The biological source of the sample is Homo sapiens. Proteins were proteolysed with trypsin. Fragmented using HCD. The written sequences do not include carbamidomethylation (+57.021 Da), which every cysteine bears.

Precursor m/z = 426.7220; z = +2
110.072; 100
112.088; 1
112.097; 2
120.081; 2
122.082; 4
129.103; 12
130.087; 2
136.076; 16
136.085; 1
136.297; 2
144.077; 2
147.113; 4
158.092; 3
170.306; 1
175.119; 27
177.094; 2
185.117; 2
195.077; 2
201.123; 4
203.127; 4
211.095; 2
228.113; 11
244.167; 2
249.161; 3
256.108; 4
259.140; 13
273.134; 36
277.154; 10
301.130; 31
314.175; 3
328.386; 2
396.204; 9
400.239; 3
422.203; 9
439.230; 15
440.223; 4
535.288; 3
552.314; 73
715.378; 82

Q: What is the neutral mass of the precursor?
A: M = (m/z − 1.00728) × 2 = 851.429 Da.

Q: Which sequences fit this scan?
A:
1. HYLYTR	95%

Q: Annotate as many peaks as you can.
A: y1 +R at 175.119, y3 +YT at 439.230, y4 +L at 552.314, y5 +Y at 715.378, b2 +HY at 301.130, y1-NH3 at 158.092, y2-NH3 at 259.140, y3-NH3 at 422.203, y4-NH3 at 535.288, b3-H2O at 396.204, a2 at 273.134, internal YL-CO at 249.161, internal YL at 277.154, H immonium at 110.072, R-NH3 immonium at 112.088, Y immonium at 136.076